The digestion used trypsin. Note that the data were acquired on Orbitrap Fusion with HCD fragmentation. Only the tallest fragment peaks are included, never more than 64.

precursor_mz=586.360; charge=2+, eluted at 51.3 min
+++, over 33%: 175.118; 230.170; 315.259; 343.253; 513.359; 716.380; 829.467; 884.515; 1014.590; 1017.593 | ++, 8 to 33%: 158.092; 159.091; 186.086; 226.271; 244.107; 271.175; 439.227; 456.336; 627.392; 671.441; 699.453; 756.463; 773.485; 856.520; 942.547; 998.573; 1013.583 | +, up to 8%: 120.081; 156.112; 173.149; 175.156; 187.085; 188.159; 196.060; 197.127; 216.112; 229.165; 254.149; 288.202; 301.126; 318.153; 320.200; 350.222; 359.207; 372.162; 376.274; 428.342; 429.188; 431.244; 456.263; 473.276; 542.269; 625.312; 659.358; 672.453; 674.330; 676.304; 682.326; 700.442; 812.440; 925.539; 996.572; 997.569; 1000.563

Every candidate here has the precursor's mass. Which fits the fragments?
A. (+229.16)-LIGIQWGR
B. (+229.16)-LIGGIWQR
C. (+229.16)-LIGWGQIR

Answer: C
Matched b and y ion counts: 7 for A, 7 for B and 11 for C.

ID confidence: firm, 99%
Identified fragments: {"y1-NH3": 158.092, "immonium W": 159.091, "y1": 175.118, "internal GQ": 186.086, "internal GW-CO": 216.112, "cleaved tag": 230.170, "internal GW": 244.107, "y2-NH3": 271.175, "y2": 288.202, "internal GWG": 301.126, "a1": 315.259, "b1": 343.253, "internal WGQ": 372.162, "a2": 428.342, "internal GWGQ": 429.188, "b2": 456.336, "y4": 473.276, "b3": 513.359, "y5": 659.358, "y6": 716.380, "b5": 756.463, "y7-NH3": 812.440, "y7": 829.467, "a6": 856.520, "b6": 884.515}